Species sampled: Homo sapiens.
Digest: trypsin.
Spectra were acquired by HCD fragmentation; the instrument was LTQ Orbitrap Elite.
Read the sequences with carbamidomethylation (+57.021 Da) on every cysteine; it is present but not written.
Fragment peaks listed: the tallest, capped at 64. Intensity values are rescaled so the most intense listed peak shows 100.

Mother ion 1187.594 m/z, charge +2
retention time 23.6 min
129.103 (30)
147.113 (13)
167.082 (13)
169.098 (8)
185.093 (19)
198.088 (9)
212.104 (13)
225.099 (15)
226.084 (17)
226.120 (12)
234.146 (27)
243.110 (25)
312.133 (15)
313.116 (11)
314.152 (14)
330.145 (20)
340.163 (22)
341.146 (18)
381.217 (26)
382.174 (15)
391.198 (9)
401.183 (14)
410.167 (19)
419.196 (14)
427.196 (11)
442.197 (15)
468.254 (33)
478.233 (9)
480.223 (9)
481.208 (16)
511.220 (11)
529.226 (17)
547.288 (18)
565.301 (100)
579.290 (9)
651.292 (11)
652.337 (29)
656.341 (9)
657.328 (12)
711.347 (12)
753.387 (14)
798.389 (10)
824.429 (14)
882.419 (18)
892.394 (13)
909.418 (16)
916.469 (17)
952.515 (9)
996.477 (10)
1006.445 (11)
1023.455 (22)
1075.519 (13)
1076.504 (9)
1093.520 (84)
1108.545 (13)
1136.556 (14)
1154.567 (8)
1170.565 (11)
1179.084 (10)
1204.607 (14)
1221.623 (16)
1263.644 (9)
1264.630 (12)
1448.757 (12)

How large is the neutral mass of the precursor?
It comes to 2373.173 Da, via (m/z − 1.00728) × 2.

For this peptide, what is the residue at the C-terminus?
K, that is, lysine.

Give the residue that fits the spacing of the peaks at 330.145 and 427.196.
They sit 97.051 apart, and that matches proline (P) (residue mass 97.053).

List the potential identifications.
QNSPAGNKENIKPNETSPSFSK, probability 0.99

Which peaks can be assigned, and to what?
y1-H2O at 129.103 | y1 at 147.113 | internal SP-H2O at 167.082 | internal PA at 169.098 | internal SP at 185.093 | internal PN at 212.104 | b2-H2O at 225.099 | b2-NH3 at 226.084 | internal PAG at 226.120 | y2 at 234.146 | b2 at 243.110 | b3-H2O at 312.133 | b3-NH3 at 313.116 | b3 at 330.145 | internal PAGN at 340.163 | internal PNE at 341.146 | y3 at 381.217 | b4-NH3 at 410.167 | internal SPSF at 419.196 | b4 at 427.196 | internal PNET at 442.197 | y4 at 468.254 | b5-H2O at 480.223 | b5-NH3 at 481.208 | internal PNETS at 529.226 | y5-H2O at 547.288 | y5 at 565.301 | b7-H2O at 651.292 | y6 at 652.337 | y7 at 753.387 | y8 at 882.419 | b9-NH3 at 909.418 | y9 at 996.477 | b10-NH3 at 1023.455 | y10-H2O at 1075.519 | y10-NH3 at 1076.504 | y10 at 1093.520 | b11-NH3 at 1136.556 | p-NH3++ at 1179.084 | y11-NH3 at 1204.607 | y11 at 1221.623 | b12-H2O at 1263.644 | b12-NH3 at 1264.630 | y13 at 1448.757